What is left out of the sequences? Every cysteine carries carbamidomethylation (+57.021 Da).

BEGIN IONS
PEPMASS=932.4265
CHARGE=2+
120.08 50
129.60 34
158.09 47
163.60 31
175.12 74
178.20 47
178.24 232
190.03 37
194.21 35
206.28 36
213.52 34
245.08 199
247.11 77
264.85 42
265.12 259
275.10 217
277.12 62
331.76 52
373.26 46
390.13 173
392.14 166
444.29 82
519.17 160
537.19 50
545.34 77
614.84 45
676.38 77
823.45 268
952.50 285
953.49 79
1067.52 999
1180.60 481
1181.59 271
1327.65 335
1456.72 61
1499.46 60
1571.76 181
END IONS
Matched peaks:
y1+	175.12
y3+	373.26
y4+	444.29
y5+	545.34
y6+	676.38
y7+	823.45
y8+	952.50
y9+	1067.52
y10+	1180.60
y11+	1327.65
y12+	1456.72
y13+	1571.76
b4+	537.19
y1-NH3+	158.09
b2-H2O+	275.10
b3-H2O+	390.13
b4-H2O+	519.17
a2+	265.12
internal-DE	245.08
internal-EF	277.12
internal-DEF	392.14
imm(F)	120.08
Likeliest peptide: EYDEFIDEFMTAVVR
Conf.: 0.99
Backbone bonds with an ion: 12 of 14
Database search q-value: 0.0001
Protein match: Malic enzyme (LOC113492630, A0A7E5VCH9)
Organism: Trichoplusia ni
Residues the ladder does not order: E1-Y2

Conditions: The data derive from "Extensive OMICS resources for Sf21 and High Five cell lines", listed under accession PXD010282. Species in the dataset: Spodoptera frugiperda and Trichoplusia ni. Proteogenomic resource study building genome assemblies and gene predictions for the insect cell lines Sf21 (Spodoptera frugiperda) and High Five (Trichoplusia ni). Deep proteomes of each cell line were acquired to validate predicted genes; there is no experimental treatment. Conditions of this sample: strain: High Five; material: cells; extract: tryptic peptides, high pH reversed-phase prefractionated; method: MaxQuant Andromeda peak list, HCD FTMS. The peptides result from digestion with trypsin. Fragment m/z values are singly charged equivalents where a charge could be assigned, and as recorded otherwise.